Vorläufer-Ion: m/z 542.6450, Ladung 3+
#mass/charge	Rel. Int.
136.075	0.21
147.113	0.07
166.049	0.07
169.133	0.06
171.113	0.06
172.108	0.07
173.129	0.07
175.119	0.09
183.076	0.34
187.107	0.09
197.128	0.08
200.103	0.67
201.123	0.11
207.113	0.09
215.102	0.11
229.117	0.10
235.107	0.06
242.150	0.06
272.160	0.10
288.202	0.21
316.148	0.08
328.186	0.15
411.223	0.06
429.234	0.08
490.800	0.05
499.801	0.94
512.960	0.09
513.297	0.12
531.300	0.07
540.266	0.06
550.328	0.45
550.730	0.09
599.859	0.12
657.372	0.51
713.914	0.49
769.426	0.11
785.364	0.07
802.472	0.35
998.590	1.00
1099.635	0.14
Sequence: AQIDVTPVGSKLEIR [confident]
Mods: none; Elemental formula: C71H124N20O23; Backbone bonds with an ion: 8 of 14; Order not fixed by the main ion series: A1-Q2, P7-V8, G9-E13
Peaks accounted for: 169.133: internal-PV-28, 172.108: a2, 173.129: internal-VT-28, 175.119: y1, 183.076: b2-17, 187.107: internal-DV-28, 197.128: internal-PV, 200.103: b2, 201.123: internal-VT, 215.102: internal-DV, 229.117: internal-ID, 242.150: internal-QI, 288.202: y2, 316.148: internal-DVT, 328.186: internal-IDV, 429.234: internal-IDVT, 490.800: y9-18(2+), 499.801: y9(2+), 513.297: y4-17, 550.328: y10(2+), 599.859: y11(2+), 657.372: y12(2+), 713.914: y13(2+), 769.426: y14-17(2+), 802.472: y7, 998.590: y9, 1099.635: y10

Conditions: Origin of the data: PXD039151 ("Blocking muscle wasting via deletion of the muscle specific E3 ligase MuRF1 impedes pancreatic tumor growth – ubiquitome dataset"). In terms of species, the sample is from Mus musculus. Conditions of this sample: material: tibialis anterior muscle (pooled); extract: diGly (K-ε-GG) ubiquitin remnant peptide enrichment. The peptides come from proteins digested with trypsin. The spectra come from Orbitrap Fusion Lumos, and fragmentation was by HCD.